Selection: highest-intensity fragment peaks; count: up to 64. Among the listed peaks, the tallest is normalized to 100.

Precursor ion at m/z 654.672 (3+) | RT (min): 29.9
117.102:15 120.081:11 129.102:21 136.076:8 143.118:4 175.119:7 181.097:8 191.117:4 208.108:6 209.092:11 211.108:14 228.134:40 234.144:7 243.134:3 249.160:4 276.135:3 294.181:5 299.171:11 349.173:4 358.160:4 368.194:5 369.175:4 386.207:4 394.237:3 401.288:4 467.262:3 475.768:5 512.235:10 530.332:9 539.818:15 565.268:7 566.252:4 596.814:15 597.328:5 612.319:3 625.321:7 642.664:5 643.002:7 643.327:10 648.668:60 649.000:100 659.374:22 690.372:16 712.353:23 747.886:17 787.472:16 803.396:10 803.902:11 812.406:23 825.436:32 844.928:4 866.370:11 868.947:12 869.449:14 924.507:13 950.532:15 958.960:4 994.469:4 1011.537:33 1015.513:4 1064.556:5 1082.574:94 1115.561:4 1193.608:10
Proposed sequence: QPIEDWDKYKEELIR
ID confidence: very high, 99%
Other contenders: none
Formula: C89H136N22O28
Theoretical neutral mass: 1960.9894 Da
Matched intensity: 49%
Backbone bonds with an ion: 12 of 14
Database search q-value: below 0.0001
Protein match: Malic protein NAD-binding protein (Celly_1875, F0RCK1)
Position in protein: 407-421
Taxon: Cellulophaga lytica
Residues the ladder does not order: Q1-P2
Fragment assignments:
117.102 15 ?
120.081 11 ?
129.102 21 ?
136.076 8 imm Y
143.118 4 ?
175.119 7 y1
181.097 8 ?
191.117 4 ?
208.108 6 b2-H2O
209.092 11 b2-NH3
211.108 14 ?
228.134 40 ?
234.144 7 ?
243.134 3 int(IE)
249.160 4 ?
276.135 3 ?
294.181 5 ?
299.171 11 ?
349.173 4 ?
358.160 4 int(IED)
368.194 5 ?
369.175 4 ?
386.207 4 ?
394.237 3 y6 2+
401.288 4 y3
467.262 3 y7-NH3 2+
475.768 5 y7 2+
512.235 10 ?
530.332 9 y4
539.818 15 y8 2+
565.268 7 b5-H2O
566.252 4 b5-NH3
596.814 15 ?
597.328 5 y9 2+
612.319 3 ?
625.321 7 ?
642.664 5 ?
643.002 7 ?
643.327 10 ?
648.668 60 parent-H2O 3+
649.000 100 parent-NH3 3+
659.374 22 y5
690.372 16 y10 2+
712.353 23 ?
747.886 17 y11 2+
787.472 16 y6
803.396 10 y12-H2O 2+
803.902 11 y12-NH3 2+
812.406 23 y12 2+
825.436 32 ?
844.928 4 ?
866.370 11 b7-H2O
868.947 12 y13 2+
869.449 14 y13 2+ 13C
924.507 13 ?
950.532 15 y7
958.960 4 ?
994.469 4 b8-H2O
1011.537 33 ?
1015.513 4 ?
1064.556 5 ?
1082.574 94 ?
1115.561 4 ?
1193.608 10 ?
Probable second peptide in the scan: VQASVLSLYDSK/2 at m/z 655.36, with b2 228.134, y2 234.144, b3 299.171, y3 349.173, b4 386.207, y4 512.235, y5 625.321, y6 712.353, y7 825.436, y8 924.507, y9 1011.537, y10 1082.574

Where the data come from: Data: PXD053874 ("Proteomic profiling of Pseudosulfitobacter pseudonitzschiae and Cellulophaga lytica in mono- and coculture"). Organisms in this study: Cellulophaga lytica and Pseudosulfitobacter pseudonitzschiae. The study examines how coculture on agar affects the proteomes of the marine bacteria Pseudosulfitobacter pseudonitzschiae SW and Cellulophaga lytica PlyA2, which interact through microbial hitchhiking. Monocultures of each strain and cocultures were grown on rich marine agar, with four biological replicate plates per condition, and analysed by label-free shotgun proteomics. Recorded for this sample: material: cells from agar colonies; medium: RMAR agar (1.2% agar). The digestion used trypsin. Fragmentation by HCD; spectra measured on Orbitrap Exploris 480.